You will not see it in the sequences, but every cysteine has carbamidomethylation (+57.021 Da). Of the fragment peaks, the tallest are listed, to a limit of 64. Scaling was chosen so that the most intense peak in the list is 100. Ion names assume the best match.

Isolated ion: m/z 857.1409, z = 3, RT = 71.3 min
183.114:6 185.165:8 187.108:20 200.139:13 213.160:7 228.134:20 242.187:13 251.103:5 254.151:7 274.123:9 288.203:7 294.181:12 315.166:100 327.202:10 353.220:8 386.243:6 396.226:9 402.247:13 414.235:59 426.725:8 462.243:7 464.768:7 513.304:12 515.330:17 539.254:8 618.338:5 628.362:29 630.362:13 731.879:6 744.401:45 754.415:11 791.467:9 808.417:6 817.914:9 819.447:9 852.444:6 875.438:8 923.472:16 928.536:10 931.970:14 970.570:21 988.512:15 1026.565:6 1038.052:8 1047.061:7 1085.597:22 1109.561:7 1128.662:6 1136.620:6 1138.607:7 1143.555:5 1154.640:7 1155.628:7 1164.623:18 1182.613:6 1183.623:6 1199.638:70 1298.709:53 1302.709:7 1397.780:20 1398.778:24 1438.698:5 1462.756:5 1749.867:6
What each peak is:
* 1164.62 = y22++
* 923.47 = y17-NH3++
* 988.51 = y18++
* 931.97 = y17++
* 242.19 = b2+
* 294.18 = y2+
* 928.54 = y8+
* 791.47 = y7+
* 817.91 = y15++
* 819.45 = y23+++
* 1038.05 = y19++
* 875.44 = y16++
* 353.22 = int. GPVV
* 254.15 = int. GPV
* 1302.71 = y12+
* 1138.61 = b22++
* 464.77 = y8++
* 1155.63 = y22-H2O++
* 183.11 = y3++
* 1749.87 = y16+
* 731.88 = y13++
* 1128.66 = y10+
* 1462.76 = y13+
Peptide matches:
1. LKGPVVILDTACSSSLHALELAFK: 99%
Modified residues: only the fixed ones; Calculated mass: 2568.3985 Da; Mass error: +0.9 ppm; Share of listed intensity explained: 23%; Bond coverage: 14 of 23; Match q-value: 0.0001; Protein's organism: Psylliodes chrysocephalus
Apparently also in the isolation window: SVQVVNDLINDINLR [z=2] - b2+ 187.11, y2+ 288.20, b3+ 315.17, y3+ 402.25, b4+ 414.24, b5+ 513.30, y4+ 515.33, y5+ 630.36, y6+ 744.40, y8+ 970.57, y9+ 1085.60, y10+ 1199.64, y11+ 1298.71, y12+ 1397.78

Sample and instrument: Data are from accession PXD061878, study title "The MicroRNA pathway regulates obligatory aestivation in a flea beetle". Sample species: Psylliodes chrysocephalus. Recorded for this sample: material: whole body, adult females (pool of 4). Proteins were digested with trypsin. Measured on Q Exactive (HCD).